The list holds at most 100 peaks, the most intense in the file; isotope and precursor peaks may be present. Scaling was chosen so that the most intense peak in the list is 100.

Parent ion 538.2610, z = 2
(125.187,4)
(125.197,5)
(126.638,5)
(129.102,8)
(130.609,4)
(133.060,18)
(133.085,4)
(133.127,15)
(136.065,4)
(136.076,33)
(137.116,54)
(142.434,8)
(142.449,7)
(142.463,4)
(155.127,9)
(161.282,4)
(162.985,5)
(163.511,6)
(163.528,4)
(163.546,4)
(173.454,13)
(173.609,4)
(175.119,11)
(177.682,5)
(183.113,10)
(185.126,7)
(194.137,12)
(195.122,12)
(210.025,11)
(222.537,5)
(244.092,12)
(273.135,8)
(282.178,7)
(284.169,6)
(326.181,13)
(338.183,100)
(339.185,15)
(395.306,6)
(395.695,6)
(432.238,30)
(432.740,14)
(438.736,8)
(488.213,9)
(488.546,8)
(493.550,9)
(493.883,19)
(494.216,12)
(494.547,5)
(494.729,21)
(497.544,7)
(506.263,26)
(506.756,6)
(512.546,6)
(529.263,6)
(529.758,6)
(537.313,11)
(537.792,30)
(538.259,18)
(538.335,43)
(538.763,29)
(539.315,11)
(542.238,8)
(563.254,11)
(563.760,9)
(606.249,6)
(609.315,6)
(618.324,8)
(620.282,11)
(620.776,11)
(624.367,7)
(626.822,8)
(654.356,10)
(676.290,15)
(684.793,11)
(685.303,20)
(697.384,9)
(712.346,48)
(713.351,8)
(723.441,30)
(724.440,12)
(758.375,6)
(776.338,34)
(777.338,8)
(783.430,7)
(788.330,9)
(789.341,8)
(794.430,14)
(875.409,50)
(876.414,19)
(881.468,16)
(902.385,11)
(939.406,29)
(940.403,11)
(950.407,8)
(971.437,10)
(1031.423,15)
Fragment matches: 185.126 y1+ | 776.338 y6+ | 939.406 y7+ | 542.238 y4-CH4SO+ | 712.346 y6-CH4SO+ | 875.409 y7-CH4SO+ | 506.263 precursor-CH4SO++ | 529.263 precursor-H2O++ | 529.758 precursor-NH3++ | 538.259 precursor++ | 136.076 Imm-Y | 713.351 y6-CH4SO+ M+1 | 777.338 y6+ M+1 | 876.414 y7-CH4SO+ M+1 | 940.403 y7+ M+1
Ranking:
#1 K[+8.0142]YGLNM[+15.9949]C[+57.0215]R[+10.0083] | 55%

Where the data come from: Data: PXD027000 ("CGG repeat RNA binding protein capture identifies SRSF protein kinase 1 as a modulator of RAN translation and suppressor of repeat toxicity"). The sample comes from Homo sapiens. The proteins were cleaved with trypsin. Acquired on Orbitrap Fusion with HCD.